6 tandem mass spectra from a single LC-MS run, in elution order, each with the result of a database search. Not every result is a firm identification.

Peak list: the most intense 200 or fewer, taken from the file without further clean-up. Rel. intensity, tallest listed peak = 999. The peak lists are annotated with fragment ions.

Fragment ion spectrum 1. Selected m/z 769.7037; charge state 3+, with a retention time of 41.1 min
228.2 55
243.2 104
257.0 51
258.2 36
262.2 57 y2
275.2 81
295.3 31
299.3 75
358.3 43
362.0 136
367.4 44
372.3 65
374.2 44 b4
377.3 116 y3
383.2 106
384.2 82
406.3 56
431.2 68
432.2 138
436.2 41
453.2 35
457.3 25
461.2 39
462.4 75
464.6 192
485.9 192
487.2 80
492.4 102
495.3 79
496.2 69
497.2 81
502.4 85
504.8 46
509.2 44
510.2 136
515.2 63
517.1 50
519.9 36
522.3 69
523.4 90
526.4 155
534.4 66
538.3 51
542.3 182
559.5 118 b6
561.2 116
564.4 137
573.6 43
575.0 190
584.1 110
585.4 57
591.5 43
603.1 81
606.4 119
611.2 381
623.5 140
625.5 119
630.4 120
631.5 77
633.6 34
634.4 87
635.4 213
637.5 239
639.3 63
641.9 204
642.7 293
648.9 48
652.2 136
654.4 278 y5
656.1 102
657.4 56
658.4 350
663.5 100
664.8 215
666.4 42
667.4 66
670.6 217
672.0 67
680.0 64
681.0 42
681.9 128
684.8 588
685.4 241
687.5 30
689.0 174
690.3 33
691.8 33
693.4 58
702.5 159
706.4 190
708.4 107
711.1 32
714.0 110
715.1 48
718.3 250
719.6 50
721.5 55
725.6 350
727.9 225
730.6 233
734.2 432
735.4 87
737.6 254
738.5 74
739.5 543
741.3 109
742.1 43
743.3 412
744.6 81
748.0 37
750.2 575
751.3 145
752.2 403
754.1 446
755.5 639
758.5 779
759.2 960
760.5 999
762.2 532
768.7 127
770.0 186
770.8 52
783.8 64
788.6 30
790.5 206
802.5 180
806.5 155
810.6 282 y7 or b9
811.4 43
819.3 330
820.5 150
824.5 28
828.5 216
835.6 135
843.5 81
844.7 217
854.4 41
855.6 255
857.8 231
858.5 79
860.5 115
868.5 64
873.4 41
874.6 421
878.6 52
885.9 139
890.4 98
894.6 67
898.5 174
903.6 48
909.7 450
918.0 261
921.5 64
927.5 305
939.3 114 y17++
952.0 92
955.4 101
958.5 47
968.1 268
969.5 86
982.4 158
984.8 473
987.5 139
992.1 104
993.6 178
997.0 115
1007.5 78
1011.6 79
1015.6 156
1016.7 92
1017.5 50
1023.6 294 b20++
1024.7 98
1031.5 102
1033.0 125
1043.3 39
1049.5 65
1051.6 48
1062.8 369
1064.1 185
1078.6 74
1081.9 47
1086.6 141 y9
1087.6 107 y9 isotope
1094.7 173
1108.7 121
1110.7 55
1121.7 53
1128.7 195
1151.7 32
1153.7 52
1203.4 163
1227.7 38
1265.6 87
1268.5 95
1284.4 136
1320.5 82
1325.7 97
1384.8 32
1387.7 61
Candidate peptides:
#1 GQSTGKGPPQSPVFEGVYNN(deam)SR: 20%
#2 GQSTGKGPPQSPVFEGVYN(deam)NSR: 10%
Localization is not certain.
Measured neutral mass: 2306.089 Da

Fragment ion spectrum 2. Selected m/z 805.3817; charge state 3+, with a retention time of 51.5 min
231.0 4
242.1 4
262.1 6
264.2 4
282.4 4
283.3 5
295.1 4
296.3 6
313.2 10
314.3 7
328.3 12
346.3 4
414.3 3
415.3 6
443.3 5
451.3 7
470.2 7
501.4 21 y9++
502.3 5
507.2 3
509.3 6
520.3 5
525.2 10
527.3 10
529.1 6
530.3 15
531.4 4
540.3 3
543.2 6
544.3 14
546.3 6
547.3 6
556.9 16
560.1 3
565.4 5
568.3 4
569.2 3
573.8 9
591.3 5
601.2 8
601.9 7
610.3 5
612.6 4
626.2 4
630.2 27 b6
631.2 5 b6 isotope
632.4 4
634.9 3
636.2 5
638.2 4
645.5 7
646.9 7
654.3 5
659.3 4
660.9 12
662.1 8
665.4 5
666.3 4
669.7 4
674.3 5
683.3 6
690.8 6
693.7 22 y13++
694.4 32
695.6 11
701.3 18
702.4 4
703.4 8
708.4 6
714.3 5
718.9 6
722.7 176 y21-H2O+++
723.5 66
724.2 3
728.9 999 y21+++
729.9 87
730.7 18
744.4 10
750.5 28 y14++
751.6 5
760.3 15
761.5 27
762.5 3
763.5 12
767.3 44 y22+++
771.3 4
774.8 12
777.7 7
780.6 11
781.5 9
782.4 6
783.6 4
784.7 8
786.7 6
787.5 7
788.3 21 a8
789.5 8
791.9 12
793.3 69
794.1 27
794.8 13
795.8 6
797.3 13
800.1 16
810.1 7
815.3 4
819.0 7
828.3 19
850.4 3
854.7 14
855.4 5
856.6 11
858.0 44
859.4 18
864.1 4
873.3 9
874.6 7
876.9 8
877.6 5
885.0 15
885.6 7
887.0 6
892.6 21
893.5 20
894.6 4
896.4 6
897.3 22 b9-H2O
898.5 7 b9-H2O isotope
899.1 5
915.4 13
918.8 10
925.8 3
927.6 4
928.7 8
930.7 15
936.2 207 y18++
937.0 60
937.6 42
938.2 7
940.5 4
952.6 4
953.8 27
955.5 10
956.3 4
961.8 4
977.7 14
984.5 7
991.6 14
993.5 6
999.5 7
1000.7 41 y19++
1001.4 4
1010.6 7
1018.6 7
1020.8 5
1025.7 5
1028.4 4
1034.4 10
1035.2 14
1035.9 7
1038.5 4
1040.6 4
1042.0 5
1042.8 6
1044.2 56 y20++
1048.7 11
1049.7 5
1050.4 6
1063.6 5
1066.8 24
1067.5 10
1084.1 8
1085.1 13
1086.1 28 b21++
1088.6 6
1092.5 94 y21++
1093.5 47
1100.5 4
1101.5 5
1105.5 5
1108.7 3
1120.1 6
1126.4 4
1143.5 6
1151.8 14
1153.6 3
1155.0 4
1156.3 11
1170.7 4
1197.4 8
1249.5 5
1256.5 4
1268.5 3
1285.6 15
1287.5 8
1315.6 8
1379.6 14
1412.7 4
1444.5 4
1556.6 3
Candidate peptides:
#1 DDPSQSAN(deam)VLGEAQKLN(deam)DSQAPK: 50%
#2 DDPSQ(deam)SANVLGEAQKLN(deam)DSQAPK: 20%
#3 DDPSQSAN(deam)VLGEAQKLNDSQ(deam)APK: 10%
Localization is not certain.
Source protein: Immunoglobulin G-binding protein A (spa, P38507); Residues: 70-92; Taxon: Staphylococcus aureus; Measured neutral mass: 2413.123 Da

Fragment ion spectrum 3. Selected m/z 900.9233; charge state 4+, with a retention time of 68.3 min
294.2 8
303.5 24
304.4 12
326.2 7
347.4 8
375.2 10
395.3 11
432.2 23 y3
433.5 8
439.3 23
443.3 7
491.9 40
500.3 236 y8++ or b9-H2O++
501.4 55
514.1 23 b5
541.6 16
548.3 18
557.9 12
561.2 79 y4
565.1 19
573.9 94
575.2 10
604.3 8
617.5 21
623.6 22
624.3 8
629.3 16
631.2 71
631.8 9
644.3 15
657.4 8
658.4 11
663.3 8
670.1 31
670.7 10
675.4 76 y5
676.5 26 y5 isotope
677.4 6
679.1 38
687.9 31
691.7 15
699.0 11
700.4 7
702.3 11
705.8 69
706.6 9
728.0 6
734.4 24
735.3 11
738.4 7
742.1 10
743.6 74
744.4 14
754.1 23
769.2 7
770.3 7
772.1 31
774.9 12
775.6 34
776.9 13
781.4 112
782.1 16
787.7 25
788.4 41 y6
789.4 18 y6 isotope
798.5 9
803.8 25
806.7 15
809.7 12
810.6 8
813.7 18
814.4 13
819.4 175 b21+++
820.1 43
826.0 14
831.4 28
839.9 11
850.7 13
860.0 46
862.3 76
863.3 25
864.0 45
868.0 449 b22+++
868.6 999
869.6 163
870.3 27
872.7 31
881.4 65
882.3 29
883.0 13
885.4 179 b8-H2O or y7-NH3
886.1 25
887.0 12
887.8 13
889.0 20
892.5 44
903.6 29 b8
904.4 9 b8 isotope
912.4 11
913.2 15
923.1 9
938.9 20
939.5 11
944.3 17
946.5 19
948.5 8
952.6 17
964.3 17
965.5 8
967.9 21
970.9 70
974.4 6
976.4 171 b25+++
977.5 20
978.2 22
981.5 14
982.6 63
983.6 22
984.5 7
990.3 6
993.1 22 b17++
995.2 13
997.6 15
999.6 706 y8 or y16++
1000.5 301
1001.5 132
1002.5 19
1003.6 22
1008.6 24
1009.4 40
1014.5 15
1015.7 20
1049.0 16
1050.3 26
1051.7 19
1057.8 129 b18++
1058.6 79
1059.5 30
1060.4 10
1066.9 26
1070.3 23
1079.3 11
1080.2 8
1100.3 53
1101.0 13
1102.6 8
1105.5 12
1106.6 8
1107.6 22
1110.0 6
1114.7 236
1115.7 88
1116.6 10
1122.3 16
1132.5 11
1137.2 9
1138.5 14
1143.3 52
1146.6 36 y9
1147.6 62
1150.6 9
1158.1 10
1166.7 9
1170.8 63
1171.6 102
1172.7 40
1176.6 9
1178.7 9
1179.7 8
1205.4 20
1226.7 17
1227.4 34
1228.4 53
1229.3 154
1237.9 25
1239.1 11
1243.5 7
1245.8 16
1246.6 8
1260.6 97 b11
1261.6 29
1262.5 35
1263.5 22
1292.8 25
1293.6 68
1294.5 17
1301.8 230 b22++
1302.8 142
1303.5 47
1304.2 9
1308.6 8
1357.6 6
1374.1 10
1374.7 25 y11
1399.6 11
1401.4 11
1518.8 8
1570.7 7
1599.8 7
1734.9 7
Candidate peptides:
#1 ADAQQNKFNKDQQSAFYEILN(deam)M(ox)PNLNEEQR: 45%
#2 ADAQQNKFNKDQQSAFYEILNM(ox)PN(deam)LNEEQR: 15%
#3 ADAQQNKFN(deam)KDQQSAFYEILNM(ox)PNLNEEQR: 10%
#4 ADAQQN(deam)KFNKDQQSAFYEILNM(ox)PNLNEEQR: 5%
Localization is not certain.
Measured neutral mass: 3599.664 Da

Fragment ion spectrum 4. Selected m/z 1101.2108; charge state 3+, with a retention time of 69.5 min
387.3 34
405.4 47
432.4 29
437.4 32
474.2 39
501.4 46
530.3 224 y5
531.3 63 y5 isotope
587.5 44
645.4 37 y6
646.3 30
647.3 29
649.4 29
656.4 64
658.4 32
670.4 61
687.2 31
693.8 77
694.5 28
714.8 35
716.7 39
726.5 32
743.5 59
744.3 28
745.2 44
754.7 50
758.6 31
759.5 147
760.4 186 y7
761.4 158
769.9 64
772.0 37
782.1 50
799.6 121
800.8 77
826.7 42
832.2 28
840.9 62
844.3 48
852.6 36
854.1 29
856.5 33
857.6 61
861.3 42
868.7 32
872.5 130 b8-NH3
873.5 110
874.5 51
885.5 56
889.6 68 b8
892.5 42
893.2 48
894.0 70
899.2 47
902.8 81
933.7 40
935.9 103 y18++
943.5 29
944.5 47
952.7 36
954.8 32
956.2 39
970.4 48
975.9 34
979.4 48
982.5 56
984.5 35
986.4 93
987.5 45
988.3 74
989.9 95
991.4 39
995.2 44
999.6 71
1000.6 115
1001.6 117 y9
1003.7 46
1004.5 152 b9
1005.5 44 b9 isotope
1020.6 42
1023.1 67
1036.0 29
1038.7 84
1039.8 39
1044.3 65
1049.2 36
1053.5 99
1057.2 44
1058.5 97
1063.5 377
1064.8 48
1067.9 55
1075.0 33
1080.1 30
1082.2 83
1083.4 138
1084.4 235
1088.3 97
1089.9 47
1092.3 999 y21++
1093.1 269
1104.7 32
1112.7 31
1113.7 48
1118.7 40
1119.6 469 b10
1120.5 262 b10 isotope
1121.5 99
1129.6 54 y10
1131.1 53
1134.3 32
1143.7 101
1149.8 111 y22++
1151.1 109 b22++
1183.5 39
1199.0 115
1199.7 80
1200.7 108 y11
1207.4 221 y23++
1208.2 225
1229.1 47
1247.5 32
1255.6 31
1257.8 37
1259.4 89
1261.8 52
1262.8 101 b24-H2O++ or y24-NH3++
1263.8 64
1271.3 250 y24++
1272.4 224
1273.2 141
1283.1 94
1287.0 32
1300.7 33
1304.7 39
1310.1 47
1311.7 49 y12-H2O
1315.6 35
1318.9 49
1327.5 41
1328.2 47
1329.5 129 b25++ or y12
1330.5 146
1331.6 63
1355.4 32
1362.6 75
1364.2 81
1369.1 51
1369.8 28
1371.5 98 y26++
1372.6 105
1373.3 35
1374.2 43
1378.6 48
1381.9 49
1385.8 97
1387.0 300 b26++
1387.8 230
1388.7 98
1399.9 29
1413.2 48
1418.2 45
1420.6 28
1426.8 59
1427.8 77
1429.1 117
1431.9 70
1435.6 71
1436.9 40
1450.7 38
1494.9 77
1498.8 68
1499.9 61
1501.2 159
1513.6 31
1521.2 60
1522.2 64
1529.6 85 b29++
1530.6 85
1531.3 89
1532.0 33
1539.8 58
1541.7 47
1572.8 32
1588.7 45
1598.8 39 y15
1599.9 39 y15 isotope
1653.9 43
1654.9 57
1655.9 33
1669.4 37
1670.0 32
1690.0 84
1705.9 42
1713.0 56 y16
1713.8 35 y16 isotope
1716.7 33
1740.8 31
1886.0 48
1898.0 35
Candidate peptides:
#1 N(deam)GFIQSLKDDPSQSANVLGEAQKLN(deam)DSQAPK: 30%
#2 N(deam)GFIQSLKDDPSQSANVLGEAQ(deam)KLNDSQAPK: 20%
#3 N(deam)GFIQSLKDDPSQSAN(deam)VLGEAQKLNDSQAPK: 20%
#4 N(deam)GFIQSLKDDPSQSANVLGEAQKLNDSQ(deam)APK: 15%
Localization is not certain.
Source protein: Immunoglobulin G-binding protein A (spa, P38507); Residues: 62-92; Taxon: Staphylococcus aureus; Measured neutral mass: 3300.611 Da

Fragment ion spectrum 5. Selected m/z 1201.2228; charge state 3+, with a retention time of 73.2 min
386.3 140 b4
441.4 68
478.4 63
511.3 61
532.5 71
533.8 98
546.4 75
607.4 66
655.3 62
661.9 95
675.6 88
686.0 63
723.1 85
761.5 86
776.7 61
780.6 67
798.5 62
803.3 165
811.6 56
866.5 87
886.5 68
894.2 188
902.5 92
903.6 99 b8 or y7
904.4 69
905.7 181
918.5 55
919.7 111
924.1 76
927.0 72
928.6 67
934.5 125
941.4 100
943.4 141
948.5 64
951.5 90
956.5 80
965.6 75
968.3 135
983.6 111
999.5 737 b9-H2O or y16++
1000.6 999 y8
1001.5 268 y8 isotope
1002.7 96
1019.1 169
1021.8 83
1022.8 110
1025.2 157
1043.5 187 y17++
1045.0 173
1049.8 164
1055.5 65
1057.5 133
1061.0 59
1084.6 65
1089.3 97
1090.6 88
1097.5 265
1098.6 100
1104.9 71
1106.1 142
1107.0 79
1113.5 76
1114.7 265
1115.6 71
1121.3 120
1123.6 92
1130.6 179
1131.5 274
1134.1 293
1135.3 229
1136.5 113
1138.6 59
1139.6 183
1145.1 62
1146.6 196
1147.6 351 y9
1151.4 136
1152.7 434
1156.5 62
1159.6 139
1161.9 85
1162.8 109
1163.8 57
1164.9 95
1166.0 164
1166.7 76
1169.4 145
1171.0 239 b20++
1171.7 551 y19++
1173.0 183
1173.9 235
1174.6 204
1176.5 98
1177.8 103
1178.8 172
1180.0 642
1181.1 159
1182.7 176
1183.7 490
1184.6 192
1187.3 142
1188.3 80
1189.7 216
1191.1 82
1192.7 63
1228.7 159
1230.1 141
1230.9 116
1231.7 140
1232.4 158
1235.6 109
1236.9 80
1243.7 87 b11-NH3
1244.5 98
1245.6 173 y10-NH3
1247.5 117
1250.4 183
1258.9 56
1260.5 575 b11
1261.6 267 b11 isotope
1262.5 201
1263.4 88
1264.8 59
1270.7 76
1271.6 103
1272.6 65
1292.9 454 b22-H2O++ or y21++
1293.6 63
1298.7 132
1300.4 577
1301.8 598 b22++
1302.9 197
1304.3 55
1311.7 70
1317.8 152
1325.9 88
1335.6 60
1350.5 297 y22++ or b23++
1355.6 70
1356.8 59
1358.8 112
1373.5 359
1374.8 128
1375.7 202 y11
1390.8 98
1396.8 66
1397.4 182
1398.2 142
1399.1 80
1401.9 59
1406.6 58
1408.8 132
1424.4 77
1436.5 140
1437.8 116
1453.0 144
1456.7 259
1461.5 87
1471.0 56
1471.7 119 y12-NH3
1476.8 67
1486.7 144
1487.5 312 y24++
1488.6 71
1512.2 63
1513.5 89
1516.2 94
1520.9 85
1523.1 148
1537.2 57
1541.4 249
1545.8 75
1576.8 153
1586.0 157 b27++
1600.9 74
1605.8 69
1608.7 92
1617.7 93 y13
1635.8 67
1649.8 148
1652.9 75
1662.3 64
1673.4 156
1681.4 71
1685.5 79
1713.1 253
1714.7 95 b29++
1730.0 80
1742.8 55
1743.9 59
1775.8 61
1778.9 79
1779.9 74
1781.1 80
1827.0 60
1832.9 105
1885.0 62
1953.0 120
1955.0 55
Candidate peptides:
#1 ADAQQNKFNKDQQSAFYEILN(deam)M(ox)PNLN(deam)EEQR: 25%
#2 ADAQQNKFNKDQQSAFYEILN(deam)M(ox)PNLNEEQ(deam)R: 20%
#3 ADAQQNKFNKDQQSAFYEILN(deam)M(ox)PN(deam)LNEEQR: 15%
#4 ADAQQNKFN(deam)KDQ(deam)QSAFYEILNM(ox)PNLNEEQR: 10%
Localization is not certain.
Measured neutral mass: 3600.647 Da

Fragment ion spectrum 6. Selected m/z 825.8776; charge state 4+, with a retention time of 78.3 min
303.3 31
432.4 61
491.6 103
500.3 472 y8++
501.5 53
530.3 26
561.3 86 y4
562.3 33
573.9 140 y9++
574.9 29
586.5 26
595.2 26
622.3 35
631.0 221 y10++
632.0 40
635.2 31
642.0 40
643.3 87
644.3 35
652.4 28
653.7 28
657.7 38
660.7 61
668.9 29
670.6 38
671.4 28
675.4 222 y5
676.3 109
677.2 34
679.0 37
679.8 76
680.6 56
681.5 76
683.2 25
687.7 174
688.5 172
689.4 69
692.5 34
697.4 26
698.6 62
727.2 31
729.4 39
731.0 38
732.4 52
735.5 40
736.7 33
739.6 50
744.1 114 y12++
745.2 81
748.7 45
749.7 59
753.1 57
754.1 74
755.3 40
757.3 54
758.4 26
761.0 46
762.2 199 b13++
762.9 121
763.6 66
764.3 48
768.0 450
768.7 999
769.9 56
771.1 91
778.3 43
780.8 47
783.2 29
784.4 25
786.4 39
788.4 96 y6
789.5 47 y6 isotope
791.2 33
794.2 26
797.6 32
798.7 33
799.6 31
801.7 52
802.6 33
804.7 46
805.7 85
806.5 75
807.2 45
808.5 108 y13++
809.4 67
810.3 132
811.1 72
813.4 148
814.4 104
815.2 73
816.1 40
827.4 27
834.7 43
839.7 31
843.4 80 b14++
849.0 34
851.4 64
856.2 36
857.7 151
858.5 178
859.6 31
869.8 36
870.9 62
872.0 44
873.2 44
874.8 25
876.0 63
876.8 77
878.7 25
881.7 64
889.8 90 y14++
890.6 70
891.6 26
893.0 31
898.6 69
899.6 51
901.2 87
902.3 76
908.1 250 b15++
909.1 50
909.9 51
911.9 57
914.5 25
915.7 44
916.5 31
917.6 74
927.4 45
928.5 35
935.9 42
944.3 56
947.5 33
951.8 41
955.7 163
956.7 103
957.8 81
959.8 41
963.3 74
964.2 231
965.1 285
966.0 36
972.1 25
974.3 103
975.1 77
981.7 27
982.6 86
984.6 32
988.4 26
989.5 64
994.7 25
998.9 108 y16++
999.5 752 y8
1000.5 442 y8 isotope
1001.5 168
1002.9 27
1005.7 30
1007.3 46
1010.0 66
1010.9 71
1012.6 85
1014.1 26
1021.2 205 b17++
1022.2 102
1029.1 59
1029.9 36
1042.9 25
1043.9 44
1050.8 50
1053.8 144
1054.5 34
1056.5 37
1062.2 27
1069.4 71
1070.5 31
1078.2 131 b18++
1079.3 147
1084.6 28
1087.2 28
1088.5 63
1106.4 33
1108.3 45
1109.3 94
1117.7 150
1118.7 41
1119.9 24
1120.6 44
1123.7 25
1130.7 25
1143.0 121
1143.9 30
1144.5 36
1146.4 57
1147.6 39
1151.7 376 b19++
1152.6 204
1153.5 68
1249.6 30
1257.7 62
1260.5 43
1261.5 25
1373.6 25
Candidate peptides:
#1 ADNNFNKEQQN(deam)AFYEILNM(ox)PNLNEEQR: 25%
#2 ADN(deam)NFNKEQQNAFYEILNM(ox)PNLNEEQR: 15%
#3 ADNN(deam)FNKEQQNAFYEILNM(ox)PNLNEEQR: 15%
#4 ADNNFNKEQQ(deam)NAFYEILNM(ox)PNLNEEQR: 15%
Localization is not certain.
Measured neutral mass: 3299.481 Da

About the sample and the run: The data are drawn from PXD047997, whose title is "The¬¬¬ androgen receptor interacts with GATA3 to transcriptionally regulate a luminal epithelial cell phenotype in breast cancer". The biological material was derived from Homo sapiens. Conditions of this sample: material: breast cancer cell line chromatin; extract: chromatin immunoprecipitation (RIME). Cleaved with trypsin. Recorded with CID fragmentation (instrument: LTQ Orbitrap Velos). Fragment masses are of low resolution, good to about 0.5 m/z.